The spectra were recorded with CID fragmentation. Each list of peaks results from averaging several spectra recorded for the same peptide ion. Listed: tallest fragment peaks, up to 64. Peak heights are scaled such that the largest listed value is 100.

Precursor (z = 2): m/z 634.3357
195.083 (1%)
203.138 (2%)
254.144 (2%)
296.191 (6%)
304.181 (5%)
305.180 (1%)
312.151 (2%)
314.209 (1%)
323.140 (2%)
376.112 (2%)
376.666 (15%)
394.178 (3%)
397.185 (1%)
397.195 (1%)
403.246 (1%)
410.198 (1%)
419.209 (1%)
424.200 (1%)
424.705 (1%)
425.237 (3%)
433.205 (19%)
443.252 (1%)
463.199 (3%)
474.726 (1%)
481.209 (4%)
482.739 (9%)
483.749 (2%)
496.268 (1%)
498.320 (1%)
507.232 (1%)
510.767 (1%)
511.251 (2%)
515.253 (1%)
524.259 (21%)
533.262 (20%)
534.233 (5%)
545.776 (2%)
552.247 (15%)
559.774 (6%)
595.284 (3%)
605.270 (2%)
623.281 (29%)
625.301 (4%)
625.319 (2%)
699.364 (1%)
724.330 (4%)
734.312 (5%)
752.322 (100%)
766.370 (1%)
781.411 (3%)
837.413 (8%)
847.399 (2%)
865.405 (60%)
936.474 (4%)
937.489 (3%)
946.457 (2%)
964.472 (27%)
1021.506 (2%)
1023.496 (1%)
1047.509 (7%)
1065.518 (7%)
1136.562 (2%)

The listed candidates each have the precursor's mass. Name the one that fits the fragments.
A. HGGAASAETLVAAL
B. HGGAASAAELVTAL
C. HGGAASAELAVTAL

Which one? B, HGGAASAAELVTAL. b and y ions with a match: 9 for A, 18 for B and 15 for C.

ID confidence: 99%
Peak labels: b2 195.083; y2 203.138; y3 304.181; y3 M+1 305.180; b4 323.140; b9^2+ 376.666; b5 394.178; y4 403.246; b10-H2O^2+ 424.200; b10^2+ 433.205; b6-H2O 463.199; b6 481.209; b11^2+ 482.739; y5-H2O 498.320; b12-H2O^2+ 524.259; b12^2+ 533.262; b7-H2O 534.233; b7 552.247; b13-H2O^2+ 559.774; a8 595.284; b8-H2O 605.270; b8 623.281; precursor-H2O^2+ 625.319; a9 724.330; b9-H2O 734.312; b9 752.322; a10 837.413; b10-H2O 847.399; b10 865.405; a11 936.474; a11 M+1 937.489; b11-H2O 946.457; b11 964.472; b12-H2O 1047.509; b12 1065.518; b13 1136.562